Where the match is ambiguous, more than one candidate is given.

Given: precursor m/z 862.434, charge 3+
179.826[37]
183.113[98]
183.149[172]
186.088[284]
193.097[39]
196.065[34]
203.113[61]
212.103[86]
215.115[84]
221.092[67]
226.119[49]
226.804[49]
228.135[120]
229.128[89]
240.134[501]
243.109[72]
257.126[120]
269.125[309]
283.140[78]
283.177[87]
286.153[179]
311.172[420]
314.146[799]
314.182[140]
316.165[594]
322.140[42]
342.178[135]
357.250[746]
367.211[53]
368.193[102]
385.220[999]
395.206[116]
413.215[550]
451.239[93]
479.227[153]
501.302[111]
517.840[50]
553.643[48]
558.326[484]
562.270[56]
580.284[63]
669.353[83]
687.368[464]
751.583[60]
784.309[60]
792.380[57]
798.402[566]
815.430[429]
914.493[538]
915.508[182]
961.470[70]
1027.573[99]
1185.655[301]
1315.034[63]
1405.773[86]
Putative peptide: AGGAGVPAFYTSTGYGTLVQEGGSPIK
Estimated confidence: fairly confident
Modified residues: none
Molecular formula: C116H177N29O38
Protein match: Succinyl-CoA:3-ketoacid coenzyme A transferase 1, mitochondrial (Oxct1, Q9D0K2)
Taxon: Mus musculus
Observed mass: 2584.280 Da
Labelled peaks:
179.826[37] = ?
183.113[98] = ?
183.149[172] = ?
186.088[284] = b3
193.097[39] = internal GY-CO
196.065[34] = ?
203.113[61] = ?
212.103[86] = ?
215.115[84] = ?
221.092[67] = internal GY
226.119[49] = ?
226.804[49] = ?
228.135[120] = internal VQ
229.128[89] = a4
240.134[501] = ?
243.109[72] = internal GGAG
257.126[120] = b4
269.125[309] = ?
283.140[78] = ?
283.177[87] = ?
286.153[179] = a5
311.172[420] = ?
314.146[799] = b5
314.182[140] = ?
316.165[594] = internal PAF
322.140[42] = internal TGY
342.178[135] = ?
357.250[746] = y3
367.211[53] = ?
368.193[102] = ?
385.220[999] = a6
395.206[116] = b6-H2O
413.215[550] = b6
451.239[93] = ?
479.227[153] = internal PAFY
501.302[111] = y5
517.840[50] = ?
553.643[48] = ?
558.326[484] = y6
562.270[56] = ?
580.284[63] = ?
669.353[83] = y7-H2O
687.368[464] = y7
751.583[60] = ?
784.309[60] = ?
792.380[57] = ?
798.402[566] = y8-NH3
815.430[429] = y8
914.493[538] = y9
915.508[182] = ?
961.470[70] = ?
1027.573[99] = y10
1185.655[301] = y12
1315.034[63] = ?
1405.773[86] = ?

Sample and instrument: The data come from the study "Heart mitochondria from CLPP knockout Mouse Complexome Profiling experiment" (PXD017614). Species of origin: Mus musculus. Conditions of this sample: material: heart mitochondria; extract: digitonin, BN-PAGE gel slices. The proteins were cleaved with trypsin. Note that the instrument was Q Exactive. These are deconvoluted peaks, so an ion of higher charge, the precursor included, can appear at its 1+ m/z.